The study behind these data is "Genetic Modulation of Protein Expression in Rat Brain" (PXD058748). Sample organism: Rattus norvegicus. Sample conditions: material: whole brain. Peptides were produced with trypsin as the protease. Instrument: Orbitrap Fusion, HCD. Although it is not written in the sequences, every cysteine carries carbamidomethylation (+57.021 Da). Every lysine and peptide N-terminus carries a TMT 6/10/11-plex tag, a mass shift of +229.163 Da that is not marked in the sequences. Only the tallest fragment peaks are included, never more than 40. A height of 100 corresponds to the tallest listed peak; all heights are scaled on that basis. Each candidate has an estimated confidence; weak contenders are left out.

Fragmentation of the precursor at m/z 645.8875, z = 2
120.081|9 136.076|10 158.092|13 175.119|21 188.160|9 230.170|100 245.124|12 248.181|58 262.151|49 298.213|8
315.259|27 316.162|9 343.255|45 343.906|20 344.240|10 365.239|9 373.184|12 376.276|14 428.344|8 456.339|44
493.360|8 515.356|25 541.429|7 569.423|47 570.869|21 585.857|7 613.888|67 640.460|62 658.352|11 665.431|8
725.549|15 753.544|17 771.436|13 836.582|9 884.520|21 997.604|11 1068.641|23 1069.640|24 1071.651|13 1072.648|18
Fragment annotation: y1-NH3+ at 158.092; y1+ at 175.119; cleaved tag at 230.170; y2-NH3+ at 245.124; y2+ at 262.151; internal LLA at 298.213; a1+ at 315.259; b1+ at 343.255; y3-H2O+ at 373.184; a2+ at 428.344; b2+ at 456.339; a3+ at 541.429; b3+ at 569.423; parent-CH4SO++ at 613.888; b4+ at 640.460; y6-CH4SO+ at 658.352; a5+ at 725.549; b5+ at 753.544; y7-CH4SO+ at 771.436; b6-CH4SO+ at 836.582; y8-CH4SO+ at 884.520
Matches:
#1 LLLAIM(ox)ESR 0.65
#2 LLLALM(ox)ESR 0.35
Neutral mass: 1289.760 Da